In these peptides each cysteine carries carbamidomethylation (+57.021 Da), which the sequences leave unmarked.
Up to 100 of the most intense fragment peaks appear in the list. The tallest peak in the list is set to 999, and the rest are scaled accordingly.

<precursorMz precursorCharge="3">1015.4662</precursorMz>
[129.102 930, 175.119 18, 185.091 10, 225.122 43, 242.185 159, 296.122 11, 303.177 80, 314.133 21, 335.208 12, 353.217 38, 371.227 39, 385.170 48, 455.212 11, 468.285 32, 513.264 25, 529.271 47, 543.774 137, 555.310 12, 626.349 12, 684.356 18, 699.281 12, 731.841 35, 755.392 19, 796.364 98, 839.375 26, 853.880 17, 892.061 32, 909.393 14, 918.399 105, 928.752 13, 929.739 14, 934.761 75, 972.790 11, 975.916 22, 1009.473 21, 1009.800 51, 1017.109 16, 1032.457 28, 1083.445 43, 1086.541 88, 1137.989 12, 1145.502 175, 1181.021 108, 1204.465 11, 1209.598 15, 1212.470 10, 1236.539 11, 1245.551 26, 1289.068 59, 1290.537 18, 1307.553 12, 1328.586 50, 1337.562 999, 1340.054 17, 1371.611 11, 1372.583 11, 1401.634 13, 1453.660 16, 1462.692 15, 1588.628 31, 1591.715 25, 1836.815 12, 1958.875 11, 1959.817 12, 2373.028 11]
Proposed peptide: [Acetyl]-SLKPSEAPELDEDEGFGDWSQRPEQR
ID confidence: near certain, 99%
Monoisotopic mass: 3043.3795 Da | Precursor error: -0.9 ppm | Share of listed intensity explained: 45% | Bonds covered: 16 of 25 | Protein: Lymphocyte-specific protein 1 (LSP1, P33241) | Position in protein: 66-91 | Protein's organism: Homo sapiens | Neutral mass: 3043.377 Da | Order not shown by the fragments: S1-L2, P8-E9, G15-D18, W19-R22, P23-E24
Fragment matches: 175.12 (y1) | 185.09 (int(PS)) | 225.12 (b2-H2O) | 242.19 (int(LK)) | 296.12 (int(PSE-H2O)) | 303.18 (y2) | 314.13 (int(PSE)) | 353.22 (b3-H2O) | 371.23 (b3) | 385.17 (int(PSEA)) | 455.21 (int(PELD)) | 468.29 (b4) | 529.27 (y4) | 543.77 (y8++) | 555.31 (b5) | 684.36 (b6) | 699.28 (int(PELDED)) | 731.84 (y12++) | 755.39 (b7) | 796.36 (y13++) | 853.88 (y14++) | 892.06 (y23+++) | 909.39 (y15-H2O++) | 918.40 (y15++) | 934.76 (y24+++) | 975.92 (y16++) | 1009.47 (p-H2O+++) | 1009.80 (p-NH3+++) | 1032.46 (y17++) | 1086.54 (y8) | 1145.50 (y19++) | 1181.02 (y20++) | 1209.60 (b11) | 1236.54 (y21-H2O++) | 1245.55 (y21++) | 1289.07 (y22++) | 1328.59 (y23-H2O++) | 1371.61 (b24++) | 1401.63 (y24++) | 1453.66 (b13) | 1462.69 (y12) | 1591.72 (y13)

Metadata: In terms of species, the sample is from Homo sapiens. Tandem mass spectra were obtained by HCD.